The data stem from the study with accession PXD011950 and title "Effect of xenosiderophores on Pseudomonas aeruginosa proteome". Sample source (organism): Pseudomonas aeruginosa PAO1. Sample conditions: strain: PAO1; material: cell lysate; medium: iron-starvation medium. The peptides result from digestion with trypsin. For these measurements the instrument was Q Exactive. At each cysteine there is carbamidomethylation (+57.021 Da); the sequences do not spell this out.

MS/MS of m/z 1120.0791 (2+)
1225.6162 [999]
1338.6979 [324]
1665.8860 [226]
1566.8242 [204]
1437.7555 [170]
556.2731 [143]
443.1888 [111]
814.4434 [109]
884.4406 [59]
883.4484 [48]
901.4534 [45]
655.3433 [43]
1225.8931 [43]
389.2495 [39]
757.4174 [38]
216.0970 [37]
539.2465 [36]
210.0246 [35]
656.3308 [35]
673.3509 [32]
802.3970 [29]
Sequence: NTSGTIVEVLPENAGPAAETLR
Estimated confidence: 0.90
Modifications: none | Chemical formula: C95H159N27O35 | Monoisotopic mass: 2238.1492 Da | Intensity explained: 96% | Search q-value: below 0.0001 | Species: Pseudomonas aeruginosa | Neutral mass: 2238.144 Da
Ion assignments: y3 = 389.25; y7 = 757.42; y8 = 814.44; y12 = 1225.62; y13 = 1338.70; y14 = 1437.76; y15 = 1566.82; y16 = 1665.89; b2 = 216.10; b7 = 673.35; b8 = 802.40; b9 = 901.45; b5-H2O = 443.19; b6-H2O = 556.27; b7-H2O = 655.34; b7-NH3 = 656.33; b9-H2O = 883.45; b9-NH3 = 884.44